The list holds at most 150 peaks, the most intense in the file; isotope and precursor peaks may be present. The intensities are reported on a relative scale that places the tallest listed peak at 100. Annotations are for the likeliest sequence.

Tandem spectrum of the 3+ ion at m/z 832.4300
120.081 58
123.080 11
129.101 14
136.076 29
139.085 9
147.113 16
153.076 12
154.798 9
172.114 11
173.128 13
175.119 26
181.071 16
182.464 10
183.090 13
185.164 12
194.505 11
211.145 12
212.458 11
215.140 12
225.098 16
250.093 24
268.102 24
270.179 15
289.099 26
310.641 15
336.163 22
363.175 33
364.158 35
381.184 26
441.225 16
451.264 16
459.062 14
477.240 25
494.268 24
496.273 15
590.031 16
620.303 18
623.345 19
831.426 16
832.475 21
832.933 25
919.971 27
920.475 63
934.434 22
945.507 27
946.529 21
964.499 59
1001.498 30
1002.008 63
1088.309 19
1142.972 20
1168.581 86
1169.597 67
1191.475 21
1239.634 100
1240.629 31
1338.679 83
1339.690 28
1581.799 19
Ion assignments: 120.081 F immonium, 136.076 Y immonium, 153.076 a1, 175.119 y1, 181.071 b1, 250.093 b2-18, 268.102 b2, 270.179 internal-VVA, 363.175 b3-18, 381.184 b3, 477.240 b9-18^2, 494.268 b4, 620.303 y11^2, 623.345 y5, 919.971 y18^2, 964.499 y8, 1001.498 y19^2, 1002.008 y19^2 isotope, 1168.581 y10, 1239.634 y11, 1240.629 y11 isotope, 1338.679 y12, 1339.690 y12 isotope, 1581.799 y15
Matches: {"[+43.0058]-HSILYGSLGSVVAGFGHFLFTSR": "99%"}
Modifications: carbamylation on the N-terminus
Molecular formula: C116H171N31O31
Mass error: -3.0 ppm
Cleavages seen: 12 of 22
Protein match: Cytochrome c oxidase assembly protein COX20, mitochondrial (COX20, Q5RI15)
Location: 32-54
Precursor neutral mass: 2494.268 Da
Residues whose order the peaks leave open: G6-L8, G9-V11, G14-F15, G16-F18, L19-S22

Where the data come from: The sample was obtained from Homo sapiens. Cleaved with trypsin. Which fragmentation method? HCD.